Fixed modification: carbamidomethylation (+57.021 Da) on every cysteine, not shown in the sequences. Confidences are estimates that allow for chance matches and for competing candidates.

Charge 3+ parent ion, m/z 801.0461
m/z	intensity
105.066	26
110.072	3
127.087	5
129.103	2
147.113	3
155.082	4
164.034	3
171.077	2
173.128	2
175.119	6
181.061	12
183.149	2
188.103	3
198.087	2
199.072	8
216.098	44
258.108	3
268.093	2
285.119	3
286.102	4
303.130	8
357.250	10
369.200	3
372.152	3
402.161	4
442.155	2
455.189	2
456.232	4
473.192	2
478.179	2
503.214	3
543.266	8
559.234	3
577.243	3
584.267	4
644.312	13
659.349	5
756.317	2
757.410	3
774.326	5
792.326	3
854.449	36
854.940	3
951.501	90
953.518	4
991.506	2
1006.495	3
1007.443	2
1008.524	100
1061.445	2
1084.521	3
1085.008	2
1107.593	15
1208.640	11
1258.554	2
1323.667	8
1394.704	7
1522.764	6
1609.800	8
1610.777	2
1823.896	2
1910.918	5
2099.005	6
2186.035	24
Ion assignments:
- y1 +R, 175.119
- y3 +GH, 369.200
- y4 +S, 456.232
- y5 +S, 543.266
- y6 +T, 644.312
- y8 +PL, 854.449
- y9 +P, 951.501
- y10 +G, 1008.524
- y11 +V, 1107.593
- y12 +T, 1208.640
- y13 +D, 1323.667
- y14 +A, 1394.704
- y16 +GA, 1522.764
- y17 +S, 1609.800
- y18²⁺ +V, 854.940
- y19 +D, 1823.896
- y20 +S, 1910.918
- y21²⁺ +T, 1006.495
- y22 +S, 2099.005
- y23 +S, 2186.035
- b2 +SQ, 216.098
- b3 +S, 303.130
- y10-NH3, 991.506
- y23-H2O²⁺, 1084.521
- y23-NH3²⁺, 1085.008
- b2-H2O, 198.087
- b2-NH3, 199.072
- b3-H2O, 285.119
- b3-NH3, 286.102
- b4-H2O, 372.152
- b8-H2O, 774.326
- b12-NH3, 1061.445
- a2, 188.103
- int GP-CO, 127.087
- int GP, 155.082
- int AAD, 258.108
- immonium H, 110.072
Call: SQSSTSDVSGAADTVGPPLTSSGHR
Chance of being right: 99%
Chemical formula: C96H157N31O41
Calculated monoisotopic mass: 2400.1153 Da
Precursor mass error: +0.5 ppm
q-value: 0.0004
Taxon: Trypanosoma brucei
Order taken from the database: S1-Q2, G10-A11, P18-L19, G23-H24

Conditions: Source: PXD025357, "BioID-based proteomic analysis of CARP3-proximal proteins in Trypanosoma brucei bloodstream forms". The sample derives from Trypanosoma brucei. Sample details: material: cells; time: bloodstream form. The proteins underwent trypsin digestion. Recorded on Q Exactive. Charge deconvolution was applied to those fragments whose charge was readable.